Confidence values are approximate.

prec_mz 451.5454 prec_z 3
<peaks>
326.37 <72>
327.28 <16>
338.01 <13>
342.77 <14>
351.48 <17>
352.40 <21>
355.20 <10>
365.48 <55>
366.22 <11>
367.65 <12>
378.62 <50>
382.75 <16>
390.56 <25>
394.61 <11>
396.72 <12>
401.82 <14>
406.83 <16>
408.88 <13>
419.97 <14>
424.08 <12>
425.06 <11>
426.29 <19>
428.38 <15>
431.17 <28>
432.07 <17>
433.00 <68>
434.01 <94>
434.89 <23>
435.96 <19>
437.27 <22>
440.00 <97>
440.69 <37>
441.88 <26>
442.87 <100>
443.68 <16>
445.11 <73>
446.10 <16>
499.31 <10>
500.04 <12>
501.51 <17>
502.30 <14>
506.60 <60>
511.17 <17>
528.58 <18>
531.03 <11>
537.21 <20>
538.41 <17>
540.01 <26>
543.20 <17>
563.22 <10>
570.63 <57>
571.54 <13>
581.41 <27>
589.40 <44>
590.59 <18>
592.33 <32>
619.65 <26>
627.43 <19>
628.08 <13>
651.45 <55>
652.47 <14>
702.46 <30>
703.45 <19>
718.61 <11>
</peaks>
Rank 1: DRETSINM[+15.9949]NTR (probable)
Monoisotopic mass: 1351.6150 Da | Mass error: -0.5 ppm | Share of listed intensity explained: 17% | Backbone bonds with an ion: 5 of 10 | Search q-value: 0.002 | Neutral mass: 1351.614 Da | Residues whose order the peaks leave open: R2-T4, M8-R11
Fragment ions:
y5 651.45
y5^2 326.37
y7^2 426.29
y10^2 619.65
b5 589.40
b6 702.46
b7^2 408.88
b5 13C 590.59
y5 13C 652.47

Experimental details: This one is from Selaginella moellendorffii. Sample conditions: run type: fraction series; material: green tissue; extract: native protein extract, size exclusion chromatography; fraction: SEC fraction 12. The protease used was trypsin. What were the spectra measured on? Orbitrap Fusion Lumos. MS2 resolution: low (0.5 m/z tolerance).